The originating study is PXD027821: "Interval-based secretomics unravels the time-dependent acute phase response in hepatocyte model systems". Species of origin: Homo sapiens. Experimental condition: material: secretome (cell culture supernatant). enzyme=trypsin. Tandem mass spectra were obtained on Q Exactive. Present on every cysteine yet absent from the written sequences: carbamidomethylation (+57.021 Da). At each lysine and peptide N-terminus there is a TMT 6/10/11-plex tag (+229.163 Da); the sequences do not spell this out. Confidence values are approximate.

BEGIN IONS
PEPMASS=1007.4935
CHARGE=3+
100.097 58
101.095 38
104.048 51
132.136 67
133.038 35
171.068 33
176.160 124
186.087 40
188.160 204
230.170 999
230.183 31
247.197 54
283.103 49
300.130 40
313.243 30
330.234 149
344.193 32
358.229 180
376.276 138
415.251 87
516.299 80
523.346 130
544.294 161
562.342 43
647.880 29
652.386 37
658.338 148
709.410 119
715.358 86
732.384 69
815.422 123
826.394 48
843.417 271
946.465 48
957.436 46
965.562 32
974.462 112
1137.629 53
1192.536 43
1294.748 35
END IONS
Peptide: QGENGQMMSCTCLGNGKGEFK 99%
Precursor mass error: -0.2 ppm
Protein match: Fibronectin (FN1, P02751)
Residues: 2358-2378
Protein's organism: Homo sapiens
Stretches of unproven order: M8-S9, C10-L13, G14-N15, G16-K17
Labelled peaks: y1 (376.276) | y2 (523.346) | y3 (652.386) | y4 (709.410) | y6++ (562.342) | y8 (1294.748) | y8++ (647.880) | b1 (358.229) | b2 (415.251) | b3 (544.294) | b4 (658.338) | b5 (715.358) | b6 (843.417) | b7 (974.462) | b9 (1192.536) | b6-NH3 (826.394) | b7-NH3 (957.436) | a1 (330.234) | a3 (516.299) | a6 (815.422) | a7 (946.465) | int GQ (186.087) | int NGQ (300.130) | tag ion (230.170)